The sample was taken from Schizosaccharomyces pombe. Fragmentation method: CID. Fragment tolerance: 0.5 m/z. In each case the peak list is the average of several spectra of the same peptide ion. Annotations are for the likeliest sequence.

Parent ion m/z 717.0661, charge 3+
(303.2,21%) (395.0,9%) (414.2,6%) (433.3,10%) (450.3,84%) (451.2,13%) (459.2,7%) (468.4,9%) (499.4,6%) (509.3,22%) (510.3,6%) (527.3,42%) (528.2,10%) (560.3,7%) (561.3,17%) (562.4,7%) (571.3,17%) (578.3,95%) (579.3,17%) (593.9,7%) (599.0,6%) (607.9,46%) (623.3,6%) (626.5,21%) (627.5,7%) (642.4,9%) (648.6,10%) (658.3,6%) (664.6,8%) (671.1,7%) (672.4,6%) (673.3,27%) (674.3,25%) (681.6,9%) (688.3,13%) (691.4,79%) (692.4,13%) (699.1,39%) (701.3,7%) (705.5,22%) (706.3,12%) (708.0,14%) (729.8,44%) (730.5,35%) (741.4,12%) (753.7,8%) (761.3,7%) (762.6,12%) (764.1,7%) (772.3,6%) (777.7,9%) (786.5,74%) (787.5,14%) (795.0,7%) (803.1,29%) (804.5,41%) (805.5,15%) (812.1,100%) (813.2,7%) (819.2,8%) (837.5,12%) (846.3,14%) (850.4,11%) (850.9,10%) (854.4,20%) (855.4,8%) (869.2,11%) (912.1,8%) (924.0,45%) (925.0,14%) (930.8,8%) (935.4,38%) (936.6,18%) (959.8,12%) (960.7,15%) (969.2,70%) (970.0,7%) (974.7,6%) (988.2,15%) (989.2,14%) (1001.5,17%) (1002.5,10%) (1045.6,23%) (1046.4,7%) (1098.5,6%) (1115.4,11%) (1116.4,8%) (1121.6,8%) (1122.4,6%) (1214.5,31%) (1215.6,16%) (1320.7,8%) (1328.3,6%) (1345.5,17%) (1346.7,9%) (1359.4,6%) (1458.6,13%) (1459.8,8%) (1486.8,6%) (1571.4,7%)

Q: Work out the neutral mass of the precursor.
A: Neutral mass: 2148.176 Da; formula: (m/z − 1.00728) × 3.

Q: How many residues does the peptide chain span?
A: A total of 18 residues.

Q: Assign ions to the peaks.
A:
mz,ion
812.1,y13^2
578.3,y4
450.3,y3
691.4,y5
786.5,b14^2 or y6-H2O
969.2,y16^2
607.9,b11^2
924.0,b16^2
729.8,b13^2
527.3,b5
804.5,y6
935.4,y7
803.1,y13-H2O^2
673.3,b12^2 or y5-H2O
509.3,b5-H2O
626.5,b6
303.2,y2
854.4,b8
936.6,y7 M+1
561.3,y4-NH3
1001.5,b9
579.3,y4 M+1
988.2,b17^2
805.5,y6 M+1
451.2,y3 M+1
692.4,y5 M+1
741.4,b7
837.5,b8-NH3
762.6,y12^2
850.4,b15^2
648.6,y10^2
1002.5,b9 M+1
528.2,b5 M+1
468.4,y7^2
912.1,y15^2
855.4,b8 M+1
664.6,b12-H2O^2
627.5,b6 M+1
562.4,y4-NH3 M+1
560.3,y4-H2O
599.0,b11-H2O^2
414.2,b4
499.4,a5

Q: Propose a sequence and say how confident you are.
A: IVNSIVDIFNVMLIQFQR, 0.99

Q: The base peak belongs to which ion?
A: The ion y13^2 gives the peak at m/z 812.1; it corresponds to the last 13 residues (VDIFNVMLIQFQR), charge 2+.

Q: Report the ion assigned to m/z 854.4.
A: That peak, m/z 854.4, is b8: the first 8 residues (IVNSIVDI), charge 1+.